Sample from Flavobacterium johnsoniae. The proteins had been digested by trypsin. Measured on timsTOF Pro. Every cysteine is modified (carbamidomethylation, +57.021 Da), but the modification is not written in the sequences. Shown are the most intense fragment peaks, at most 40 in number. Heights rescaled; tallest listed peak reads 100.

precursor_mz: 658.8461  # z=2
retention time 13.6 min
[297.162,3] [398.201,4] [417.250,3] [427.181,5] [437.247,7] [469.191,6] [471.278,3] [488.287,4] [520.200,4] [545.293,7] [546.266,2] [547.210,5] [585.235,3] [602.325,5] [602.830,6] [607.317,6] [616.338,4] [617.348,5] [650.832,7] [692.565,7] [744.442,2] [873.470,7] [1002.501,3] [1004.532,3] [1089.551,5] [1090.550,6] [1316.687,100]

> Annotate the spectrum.
  417.25 y3+
  488.29 y4+
  616.34 y5+
  744.44 y6+
  873.47 y7+
  437.25 y7++
  1089.55 y9+
  545.29 y9++
  297.16 b3-H2O+
  427.18 b4-NH3+
  1316.69 prec+
  1090.55 y9+ M+1

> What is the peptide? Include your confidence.
- NLSEEKQAEIR (99%)